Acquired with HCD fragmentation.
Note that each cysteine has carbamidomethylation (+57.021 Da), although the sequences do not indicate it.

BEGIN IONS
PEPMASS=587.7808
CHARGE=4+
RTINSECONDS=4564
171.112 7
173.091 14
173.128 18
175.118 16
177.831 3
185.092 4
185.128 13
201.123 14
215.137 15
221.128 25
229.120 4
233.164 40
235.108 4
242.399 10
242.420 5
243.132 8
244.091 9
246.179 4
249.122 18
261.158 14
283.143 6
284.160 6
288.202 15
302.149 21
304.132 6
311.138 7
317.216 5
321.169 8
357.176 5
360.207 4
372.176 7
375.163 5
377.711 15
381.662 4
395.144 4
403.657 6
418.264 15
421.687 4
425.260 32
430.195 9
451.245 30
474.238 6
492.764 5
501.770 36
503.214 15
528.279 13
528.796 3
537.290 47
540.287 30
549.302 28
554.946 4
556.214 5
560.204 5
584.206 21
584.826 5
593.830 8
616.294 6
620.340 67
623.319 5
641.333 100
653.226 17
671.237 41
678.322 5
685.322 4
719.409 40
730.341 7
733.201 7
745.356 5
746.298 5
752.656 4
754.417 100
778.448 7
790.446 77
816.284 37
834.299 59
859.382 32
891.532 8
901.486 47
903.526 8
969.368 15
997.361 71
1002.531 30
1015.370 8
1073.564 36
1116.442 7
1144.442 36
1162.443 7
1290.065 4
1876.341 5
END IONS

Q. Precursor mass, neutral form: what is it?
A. 2347.094 Da, i.e. (m/z − 1.00728) × 4.

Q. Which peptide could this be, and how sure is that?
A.
1) EGYDHSYYFIATFITDHIR, almost certain, 99%

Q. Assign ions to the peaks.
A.
* 175.118 = y1 +R
* 288.202 = y2 +I
* 425.260 = y3 +H
* 540.287 = y4 +D
* 641.333 = y5 +T
* 321.169 = y5^2+
* 754.417 = y6 +I
* 377.711 = y6^2+
* 901.486 = y7 +F
* 451.245 = y7^2+
* 1002.531 = y8 +T
* 501.770 = y8^2+
* 1073.564 = y9 +A
* 537.290 = y9^2+
* 593.830 = y10^2+ +I
* 1015.370 = b8
* 1162.443 = b9 +F
* 623.319 = y5-H2O
* 492.764 = y8-H2O^2+
* 528.279 = y9-H2O^2+
* 584.826 = y10-H2O^2+
* 584.206 = b5-H2O
* 671.237 = b6-H2O
* 834.299 = b7-H2O
* 997.361 = b8-H2O
* 1144.442 = b9-H2O
* 173.091 = internal AT
* 185.128 = internal IA
* 215.137 = internal IT
* 221.128 = internal TF-CO
* 233.164 = internal FI-CO
* 249.122 = internal TF
* 261.158 = internal FI
* 283.143 = internal YF-CO
* 311.138 = internal YF

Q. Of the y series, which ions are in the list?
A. y1, y2, y3, y4, y5, y6, y7, y8, y9 and y10.

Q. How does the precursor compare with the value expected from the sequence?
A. Since the calculated m/z is 587.7800, the error works out to +1.3 ppm.

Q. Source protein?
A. S-formylglutathione hydrolase (ESD, P10768), residues 256 to 274.

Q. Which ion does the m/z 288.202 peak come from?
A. Peak at m/z 288.202, assigned y2: the last 2 residues (IR), charge 1+.